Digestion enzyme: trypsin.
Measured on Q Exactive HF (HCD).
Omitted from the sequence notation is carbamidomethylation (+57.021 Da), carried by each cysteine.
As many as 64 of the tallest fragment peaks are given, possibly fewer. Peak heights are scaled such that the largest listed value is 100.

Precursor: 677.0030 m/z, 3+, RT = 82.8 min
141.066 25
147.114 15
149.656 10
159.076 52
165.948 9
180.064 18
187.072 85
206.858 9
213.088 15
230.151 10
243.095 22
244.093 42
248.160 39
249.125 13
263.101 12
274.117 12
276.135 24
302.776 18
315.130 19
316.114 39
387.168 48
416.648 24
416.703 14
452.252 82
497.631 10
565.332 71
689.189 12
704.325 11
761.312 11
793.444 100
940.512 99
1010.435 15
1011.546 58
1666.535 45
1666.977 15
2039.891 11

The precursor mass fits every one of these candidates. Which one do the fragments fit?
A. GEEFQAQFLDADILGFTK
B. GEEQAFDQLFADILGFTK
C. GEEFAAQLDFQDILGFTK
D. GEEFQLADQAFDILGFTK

D
b and y ions matched in the spectrum: 7 for A, 8 for B, 7 for C and 10 for D.

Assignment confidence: firm
What each peak is: 147.114 [y1], 159.076 [a2], 187.072 [b2], 230.151 [y2-H2O], 244.093 [internal-DQ], 248.160 [y2], 249.125 [internal-FT], 263.101 [internal-FD], 276.135 [internal-FQ], 315.130 [internal-ADQ], 316.114 [b3], 452.252 [y4], 565.332 [y5], 704.325 [b6], 793.444 [y7], 940.512 [y8], 1011.546 [y9]